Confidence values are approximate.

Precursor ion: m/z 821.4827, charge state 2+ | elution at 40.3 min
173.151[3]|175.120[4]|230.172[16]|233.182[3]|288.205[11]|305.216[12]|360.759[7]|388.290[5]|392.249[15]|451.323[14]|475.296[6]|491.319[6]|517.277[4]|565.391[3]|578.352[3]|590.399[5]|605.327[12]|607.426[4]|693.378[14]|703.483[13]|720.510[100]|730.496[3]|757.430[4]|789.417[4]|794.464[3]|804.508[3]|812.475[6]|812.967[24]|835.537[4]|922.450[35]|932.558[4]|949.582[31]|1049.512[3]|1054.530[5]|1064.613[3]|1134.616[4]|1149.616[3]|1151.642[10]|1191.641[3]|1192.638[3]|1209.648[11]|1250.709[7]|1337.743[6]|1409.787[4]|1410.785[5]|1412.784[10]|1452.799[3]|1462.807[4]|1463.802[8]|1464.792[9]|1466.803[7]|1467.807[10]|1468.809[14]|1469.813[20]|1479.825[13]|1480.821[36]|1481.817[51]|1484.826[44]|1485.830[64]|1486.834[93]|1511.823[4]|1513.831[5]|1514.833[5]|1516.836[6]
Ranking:
* [+304.2071]-SVSDNDIRK[+304.2071], 99%
PTMs: a TMTpro tag on the N-terminus and a TMTpro tag on K9
Calculated monoisotopic mass: 1640.9343 Da
Mass error: +10.1 ppm
Intensity explained: 39%
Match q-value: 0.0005
Protein match: Transitional endoplasmic reticulum ATPase (Vcp, Q01853)
Location: 746-754
Taxon: Mus musculus
Observed mass: 1640.951 Da
Order taken from the database: none
Interpreted peaks:
y3: 720.51
b6: 922.45
y5: 949.58
precursor-NH3^2+: 812.97
b1: 392.25
b4: 693.38
y1: 451.32
y3-NH3: 703.48
cleaved tag: 305.22
y7: 1151.64
y8: 1250.71
y5^2+: 475.30
precursor-H2O^2+: 812.48
b2: 491.32
y2-NH3: 590.40
y2: 607.43
y5-NH3: 932.56
y4: 835.54
b5-H2O: 789.42
y7-NH3: 1134.62
b8 isotope: 1192.64
b8: 1191.64
b3: 578.35
y6: 1064.61

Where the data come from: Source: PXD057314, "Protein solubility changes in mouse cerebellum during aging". The sample is from Mus musculus. Conditions of this sample: run type: fraction series; material: cerebellum; fraction: 64. Proteins were digested with trypsin. The spectra come from Orbitrap Exploris 480, and fragmentation was by HCD.